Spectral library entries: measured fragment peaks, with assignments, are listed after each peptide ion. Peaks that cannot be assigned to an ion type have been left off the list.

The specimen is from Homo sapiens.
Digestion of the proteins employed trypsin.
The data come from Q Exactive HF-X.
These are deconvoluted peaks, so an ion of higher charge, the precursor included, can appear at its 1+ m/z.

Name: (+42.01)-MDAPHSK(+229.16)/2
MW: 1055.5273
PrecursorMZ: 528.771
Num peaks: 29
104.053 6 imm. M
110.071 43 imm. H
141.102 4 int AP-CO
146.063 17 a1
159.076 6 int DA-CO
169.097 2 int AP
174.058 50 b1
187.071 2 int DA
207.124 16 int PH-CO
225.098 4 int HS
230.170 33 tag ion
235.119 37 int PH
289.085 69 b2
322.148 3 int PHS
332.127 6 a3
360.122 14 b3
376.275 32 y1
384.731 2 y5^2+
393.187 1 int APHS
442.242 2 y6^2+
445.297 9 y2-H2O
463.307 100 y2
519.764 2 precursor-H2O^2+
576.223 1 b5-H2O
582.356 28 y3-H2O
600.366 92 y3
679.408 15 y4-H2O
697.419 57 y4
883.482 1 y6
Confidence: very high

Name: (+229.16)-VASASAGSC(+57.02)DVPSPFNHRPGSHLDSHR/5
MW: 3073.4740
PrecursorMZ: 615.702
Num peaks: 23
110.071 5 imm. H
133.043 6 imm. C(cam)
175.119 19 y1
230.170 14 tag ion
329.238 8 b1
363.097 8 int SC(+57.02)D
399.210 15 y3
400.275 6 b2
487.308 13 b3
514.236 6 y4
558.344 17 b4
627.367 14 b5-H2O
645.377 16 b5
649.826 6 y11^2+
698.403 6 b6-H2O
716.414 11 b6
773.436 8 b7
1005.482 8 y9
1412.687 17 y12
1559.754 19 y13
1656.809 100 y14
1743.838 28 y15
1840.893 72 y16
Confidence: very high

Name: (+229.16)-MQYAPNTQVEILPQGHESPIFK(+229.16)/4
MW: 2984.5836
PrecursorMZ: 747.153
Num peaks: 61
101.071 6 imm. Q
110.071 10 imm. H
120.081 7 imm. F
136.076 11 imm. Y
167.093 3 int GH-CO
184.108 4 int PN-CO
195.087 5 int GH
201.123 3 int VE-CO
212.103 21 int PN
215.139 6 int EI-CO
216.098 3 int NT
226.118 9 int PQ
229.118 14 int VE
230.113 8 int TQ
230.170 23 tag ion
243.134 5 int EI
267.108 3 int HE
283.140 8 int APN
295.140 17 int PNT-H2O
306.119 2 int GHE-H2O
313.150 14 int PNT
324.130 4 int GHE
342.202 7 int VEI
357.177 3 int QVE
361.210 8 b1
376.275 19 y1
411.162 3 int GHES
420.198 6 int PQGH
441.209 8 int PNTQ
461.274 3 a2
489.269 31 b2
523.344 19 y2
549.241 10 int PQGHE
624.337 11 a3
636.273 9 int PQGHES
636.428 3 y3
652.332 45 b3
695.374 11 a4
723.369 100 b4
733.480 40 y4
820.512 28 y5
931.548 3 y6-H2O
934.464 13 b6
949.555 14 y6
1017.501 7 b7-H2O
1035.512 15 b7
1086.613 10 y7
1143.635 14 y8
1145.553 5 b8-H2O
1163.570 5 b8
1253.677 4 y9-H2O
1262.641 3 b9
1271.691 4 y9
1350.735 10 y10-H2O
1368.746 68 y10
1463.823 3 y11-H2O
1481.831 16 y11
1594.913 3 y12
1705.933 5 y13-H2O
1723.958 4 y13
1823.024 4 y14
Confidence: very high

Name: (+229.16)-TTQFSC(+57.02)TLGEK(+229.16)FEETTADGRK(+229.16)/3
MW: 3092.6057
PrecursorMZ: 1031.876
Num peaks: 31
230.170 8 tag ion
303.222 1 a1
331.217 3 b1
376.275 4 y1
432.266 2 b2
560.325 3 b3
572.372 2 y3-NH3
589.399 19 y3
707.393 2 b4
977.559 3 y7
1055.503 1 b7
1106.602 3 y8
1168.587 1 b8
1235.641 1 y9
1354.655 1 b10
1683.915 1 a11
1711.911 3 b11
1739.972 3 y11
1830.985 1 a12
1858.980 1 b12
1926.033 3 y13
1988.023 2 b13
2117.062 2 b14
2300.193 1 y16
2387.227 2 y17
2487.206 1 b18-H2O
2505.222 9 b18
2534.298 2 y18
2718.343 3 b20
2763.406 5 y20
3093.615 100 precursor
Confidence: very high

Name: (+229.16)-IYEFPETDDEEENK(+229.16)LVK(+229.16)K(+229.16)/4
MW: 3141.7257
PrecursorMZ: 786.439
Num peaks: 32
120.081 37 imm. F
136.076 6 imm. Y
230.170 38 tag ion
315.259 10 a1
343.254 18 b1
376.276 8 y1
506.318 8 b2
607.365 4 a3
635.361 28 b3
733.533 6 y2
781.937 3 precursor-H2O^4+
832.602 4 y3
1008.526 4 b6
1206.596 24 b8-H2O
1224.597 2 b8
1302.947 3 y5
1339.623 3 b9
1416.988 8 y6
1546.031 8 y7
1675.074 9 y8
1786.104 5 y9-H2O
1804.116 22 y9
1919.143 17 y10
2034.170 8 y11
2135.219 15 y12
2246.249 2 y13-H2O
2264.260 5 y13
2343.305 4 y14-H2O
2361.312 34 y14
2508.380 9 y15
2800.483 3 y17
3142.736 100 precursor
Confidence: very high

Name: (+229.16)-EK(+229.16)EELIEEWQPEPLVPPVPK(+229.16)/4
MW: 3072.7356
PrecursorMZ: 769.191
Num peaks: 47
101.071 3 imm. Q
102.055 2 imm. E
159.092 14 imm. W
167.118 2 int PP-CO
169.134 9 int VP-CO
183.149 14 int PL-CO
195.113 4 int PP
197.128 6 int VP
199.108 7 int PE-CO
209.092 2 int PE-H2O
211.144 17 int PL
226.118 2 int QP
227.103 17 int PE
230.170 13 tag ion
237.168 4 y2^2+
294.181 7 int VPP
310.212 5 int PLV
315.145 3 int WQ
324.156 8 int PEP
355.161 2 int QPE
359.213 2 b1
376.276 10 y1
391.234 2 int PPVP
437.240 5 int PEPL
473.329 66 y2
536.309 1 int PEPLV
572.397 5 y3
669.450 13 y4
766.503 100 y5
845.513 2 b3
974.557 7 b4
1059.644 2 a5
1087.640 14 b5
1200.725 18 b6
1301.772 2 a7
1329.767 27 b7
1430.816 7 a8
1440.799 1 b8-H2O
1458.810 75 b8
1616.895 9 a9
1626.872 3 b9-H2O
1644.891 22 b9
1744.952 6 a10
1754.941 4 b10-H2O
1772.948 43 b10
1982.011 2 b12-NH3
1999.045 5 b12
Confidence: very high